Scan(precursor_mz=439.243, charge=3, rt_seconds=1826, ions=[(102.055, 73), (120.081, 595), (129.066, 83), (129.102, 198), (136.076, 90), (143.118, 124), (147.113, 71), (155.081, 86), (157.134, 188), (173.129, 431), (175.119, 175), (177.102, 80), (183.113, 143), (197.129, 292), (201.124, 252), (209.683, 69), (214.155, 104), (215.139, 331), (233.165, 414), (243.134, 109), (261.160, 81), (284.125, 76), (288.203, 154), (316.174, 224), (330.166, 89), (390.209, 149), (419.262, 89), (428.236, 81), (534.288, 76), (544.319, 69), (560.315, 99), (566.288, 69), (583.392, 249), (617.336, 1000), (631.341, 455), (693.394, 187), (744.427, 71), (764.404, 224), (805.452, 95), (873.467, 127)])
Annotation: a1 = 102.055 | y1-H2O = 129.102 | y1 = 147.113 | a2 = 215.139 | b2 = 243.134 | y6^2+ = 316.174 | b3 = 330.166 | y4 = 419.262 | y8-H2O^2+ = 428.236 | y5 = 534.288 | y6 = 631.341 | y7 = 744.427 | y8 = 873.467
Interpretation: EISIELPDGSKK, probability 99%
Explained intensity: 26%
Bonds covered: 8 of 11
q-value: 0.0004
From protein: threonine--tRNA ligase (TGGT1_300260, A0A125YPX4)
Protein's organism: Toxoplasma gondii
Neutral mass: 1314.707 Da
Order taken from the database: E1-I2, G9-K11

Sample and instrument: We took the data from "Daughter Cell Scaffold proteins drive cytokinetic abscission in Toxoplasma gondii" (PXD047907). The sample was taken from Toxoplasma gondii GT1. Enzyme: trypsin. The mass spectrometer was Q Exactive.